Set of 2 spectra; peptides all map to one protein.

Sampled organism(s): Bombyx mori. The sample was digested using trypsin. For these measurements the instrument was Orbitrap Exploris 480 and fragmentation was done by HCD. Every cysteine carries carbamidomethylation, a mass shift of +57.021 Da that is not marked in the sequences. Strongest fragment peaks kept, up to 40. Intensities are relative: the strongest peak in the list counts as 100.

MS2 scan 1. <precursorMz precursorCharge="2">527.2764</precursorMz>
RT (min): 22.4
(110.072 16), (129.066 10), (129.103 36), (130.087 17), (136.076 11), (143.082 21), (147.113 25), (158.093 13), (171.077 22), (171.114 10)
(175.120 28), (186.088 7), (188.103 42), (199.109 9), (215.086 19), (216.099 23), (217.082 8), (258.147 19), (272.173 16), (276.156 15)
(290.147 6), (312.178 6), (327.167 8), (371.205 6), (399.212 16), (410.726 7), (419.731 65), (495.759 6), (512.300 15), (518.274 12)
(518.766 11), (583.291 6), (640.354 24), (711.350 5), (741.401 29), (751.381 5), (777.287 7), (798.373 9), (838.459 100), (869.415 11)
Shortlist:
#1 NTPTQLSHR (very strong)
What each peak is:
y(7): 838.46
y(7)(2+): 419.73
a(2): 188.10
y(6): 741.40
y(1): 175.12
y(5): 640.35
b(2): 216.10
y(3): 399.21
immonium H: 110.07
y(4): 512.30
y(1)-17: 158.09
precursor-18(2+): 518.27
precursor-17(2+): 518.77
int. TP-28: 171.11
int. TP: 199.11
int. PTQ: 327.17
y(7)-18(2+): 410.73
y(6)(2+): 371.21
y(2): 312.18

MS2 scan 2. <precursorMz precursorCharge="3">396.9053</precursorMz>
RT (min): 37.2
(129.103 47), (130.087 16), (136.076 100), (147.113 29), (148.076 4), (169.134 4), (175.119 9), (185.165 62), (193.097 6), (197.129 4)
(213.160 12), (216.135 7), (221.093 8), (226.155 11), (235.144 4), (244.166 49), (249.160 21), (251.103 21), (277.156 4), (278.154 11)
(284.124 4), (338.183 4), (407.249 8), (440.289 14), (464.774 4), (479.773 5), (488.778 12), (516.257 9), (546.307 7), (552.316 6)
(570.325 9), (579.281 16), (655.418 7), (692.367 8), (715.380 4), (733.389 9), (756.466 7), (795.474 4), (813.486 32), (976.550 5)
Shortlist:
#1 VLYGTSKPVPK (very strong)
What each peak is:
immonium Y: 136.08
a(2): 185.17
y(2): 244.17
y(1)-18: 129.10
y(8): 813.49
y(1): 147.11
int. LY-28: 249.16
y(1)-17: 130.09
y(4): 440.29
b(2): 213.16
y(9)(2+): 488.78
y(2)-18: 226.16
int. YG: 221.09
y(8)(2+): 407.25
y(6): 655.42
y(7): 756.47
int. SK: 216.14
int. YG-28: 193.10
y(9): 976.55
y(9)-18(2+): 479.77
y(8)-18: 795.47
int. PV: 197.13
int. PV-28: 169.13
int. LY: 277.16

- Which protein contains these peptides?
  Calponin-homology (CH) domain-containing protein (101739139, A0A8R2QWN0).

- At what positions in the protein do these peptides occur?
  VLYGTSKPVPK (160-170), NTPTQLSHR (215-223).

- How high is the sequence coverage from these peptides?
  Coverage = 20/367 residues = 5%.